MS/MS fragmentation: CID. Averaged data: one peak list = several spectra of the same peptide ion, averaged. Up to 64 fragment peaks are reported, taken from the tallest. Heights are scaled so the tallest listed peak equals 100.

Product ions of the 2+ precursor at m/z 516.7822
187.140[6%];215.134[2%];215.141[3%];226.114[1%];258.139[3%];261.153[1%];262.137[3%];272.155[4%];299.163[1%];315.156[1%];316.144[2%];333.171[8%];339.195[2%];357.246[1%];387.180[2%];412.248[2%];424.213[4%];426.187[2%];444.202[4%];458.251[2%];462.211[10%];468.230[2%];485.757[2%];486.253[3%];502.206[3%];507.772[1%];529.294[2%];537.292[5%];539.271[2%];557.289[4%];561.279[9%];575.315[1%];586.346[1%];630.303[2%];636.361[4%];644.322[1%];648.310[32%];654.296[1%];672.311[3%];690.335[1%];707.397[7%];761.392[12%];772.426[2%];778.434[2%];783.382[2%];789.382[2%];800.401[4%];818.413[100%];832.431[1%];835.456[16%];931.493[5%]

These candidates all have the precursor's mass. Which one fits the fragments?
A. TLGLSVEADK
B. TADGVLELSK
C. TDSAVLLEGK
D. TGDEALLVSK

A. Matches among the b and y ions: 9 for A, 3 for B, 2 for C and 1 for D.

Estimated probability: 99%
What each peak is: 818.413 is y8, 648.310 is y6, 761.392 is y7, 462.211 is y4, 561.279 is y5, 333.171 is y3, 187.140 is a2, 931.493 is y9, 800.401 is y8-18, 444.202 is y4-18, 272.155 is b3, 262.137 is y2, 258.139 is internal GLS, 387.180 is internal SVEA, 630.303 is y6-18, 215.134 is b2, 316.144 is y3-17, 507.772 is prec-18^2, 315.156 is y3-18